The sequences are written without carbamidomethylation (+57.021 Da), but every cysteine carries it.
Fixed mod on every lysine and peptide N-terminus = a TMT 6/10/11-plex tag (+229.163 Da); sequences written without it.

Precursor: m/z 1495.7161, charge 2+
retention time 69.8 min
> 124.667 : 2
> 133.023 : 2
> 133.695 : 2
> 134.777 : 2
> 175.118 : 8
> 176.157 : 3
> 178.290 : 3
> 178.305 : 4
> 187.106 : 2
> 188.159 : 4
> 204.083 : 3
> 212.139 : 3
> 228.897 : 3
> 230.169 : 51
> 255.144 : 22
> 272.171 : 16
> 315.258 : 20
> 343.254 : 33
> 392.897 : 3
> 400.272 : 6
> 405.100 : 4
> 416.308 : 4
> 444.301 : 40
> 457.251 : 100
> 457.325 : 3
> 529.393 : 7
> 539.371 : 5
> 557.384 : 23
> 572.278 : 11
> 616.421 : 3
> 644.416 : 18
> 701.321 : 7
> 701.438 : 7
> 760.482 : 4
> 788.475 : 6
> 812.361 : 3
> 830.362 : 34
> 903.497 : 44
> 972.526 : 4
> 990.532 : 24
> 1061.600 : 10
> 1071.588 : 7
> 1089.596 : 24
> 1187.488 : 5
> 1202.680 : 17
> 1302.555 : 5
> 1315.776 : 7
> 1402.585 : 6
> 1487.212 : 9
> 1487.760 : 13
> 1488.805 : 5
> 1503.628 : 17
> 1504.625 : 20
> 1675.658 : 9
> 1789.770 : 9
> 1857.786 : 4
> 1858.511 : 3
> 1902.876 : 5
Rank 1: LTLSGSDSVILGDTTNGANDEEDGQPR
Confidence: 99%
Competing matches: nothing close
Formula: C119[13C]4H201N34[15N]O51
Calculated monoisotopic mass: 2989.4315 Da
Precursor error: -4.6 ppm
Matched intensity: 85%
Bond coverage: 20 of 26
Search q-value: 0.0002
Source protein: Serine incorporator 3 (Serinc3, Q9QZI9)
Position in protein: 364-390
Species: Mus musculus
Stretches of unproven order: G12-D13, T15-N16, G17-D20, G24-Q25
Peaks accounted for: y4 457.251, cleaved tag 230.169, b7 903.497, b2 444.301, y7 830.362, b1 343.254, b9 1089.596, b8 990.532, b3 557.384, y2-17 255.144, y14 M+1 1504.625, a1 315.258, b4 644.416, b10 1202.680, y14 1503.628, y2 272.171, y5 572.278, a9 1061.600, prec-17^2+ 1487.212, y1 175.118, b11 1315.776, y6 701.321, b9-18 1071.588, a3 529.393, b5 701.438, b6 788.475, y13 1402.585, b3-18 539.371, y11 1187.488, a2 416.308, b8-18 972.526, a4 616.421, int SV 187.106

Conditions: Organisms in this study: Homo sapiens and Mus musculus. The sample: method: TMT isobaric labelling, high pH reversed-phase fractionation, nanoLC-MS/MS DDA; fraction: fraction 10. Digested with trypsin. Fragment ions were generated by HCD.